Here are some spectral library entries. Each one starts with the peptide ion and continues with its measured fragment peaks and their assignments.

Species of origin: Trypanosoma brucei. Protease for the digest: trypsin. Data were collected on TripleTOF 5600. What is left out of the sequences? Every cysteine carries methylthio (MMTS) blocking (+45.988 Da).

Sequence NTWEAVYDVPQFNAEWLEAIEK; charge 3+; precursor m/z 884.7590
120.081	6	imm F
159.092	14	imm W
195.123	3	y3++
216.097	7	b2
226.119	30	int. PQ
243.134	5	int. LE
258.144	10	y2-H2O
262.119	3	int. FN
276.156	14	y2
279.097	9	int. YD
288.135	5	int. TW
300.159	3	?
312.135	3	?
316.129	9	int. WE
370.140	4	?
373.185	9	int. PQF
378.165	10	int. VYD
384.165	7	b3-H2O
387.167	14	int. WEA
389.239	10	y3
402.175	10	b3
419.224	3	?
449.201	5	int. AVYD
460.277	18	y4
462.215	4	?
470.205	5	?
486.237	4	int. WEAV
487.229	15	int. PQFN
488.219	6	?
500.248	4	int. AEWL
513.209	6	b4-H2O
514.201	4	?
515.248	3	?
531.219	14	b4
540.235	3	?
541.237	6	?
548.270	5	?
558.264	14	int. PQFNA
569.268	4	?
571.303	4	y5-H2O
578.245	5	?
584.247	11	b5-H2O
585.238	9	?
587.278	4	?
589.317	25	y5
602.256	30	b5
629.293	4	?
656.306	7	?
670.283	4	?
673.329	7	a6
677.312	4	?
683.311	22	b6-H2O
687.307	13	int. PQFNAE
700.324	4	?
701.324	50	b6
702.401	26	y6
744.339	3	?
750.348	7	?
764.323	7	?
788.894	4	?
846.378	8	b7-H2O
856.368	3	?
862.850	5	?
863.400	4	?
864.388	21	b7
873.386	6	?
878.438	4	?
888.478	52	y7
915.417	5	?
935.425	6	?
944.399	4	?
961.412	8	b8-H2O
979.411	31	b8
986.468	4	?
1017.523	42	y8
1034.464	5	?
1043.452	4	?
1050.486	5	a9
1060.471	17	b9-H2O
1061.458	10	b9-NH3
1064.471	3	?
1078.480	36	b9
1088.560	37	y9
1115.516	8	?
1185.567	4	y10-NH3
1186.550	9	?
1202.601	48	y10
1303.598	4	b11
1332.635	4	y11-NH3
1349.672	47	y11
1428.699	4	?
1460.705	5	y12-NH3
1477.730	9	y12
1539.732	4	?
1557.760	27	y13-NH3
1574.777	77	?
1574.783	100	y13
1673.851	8	y14
1767.965	7	?
1951.953	9	y16
Confidence: confident

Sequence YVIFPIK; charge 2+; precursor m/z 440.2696
136.075	15	imm Y
147.113	2	y1
183.149	1	int. PI-CO
211.145	1	int. PI
233.165	1	int. IF-CO
235.144	50	a2
260.196	2	y2
261.159	2	int. IF
263.139	29	b2
339.239	1	y3-H2O
357.250	28	y3
358.213	3	b3-H2O
376.223	3	b3
403.229	3	?
504.318	18	y4
516.317	1	?
574.319	1	?
611.298	1	?
617.402	100	y5
631.342	4	?
716.469	20	y6
802.429	1	?
862.507	1	?
879.405	2	?
Confidence: confident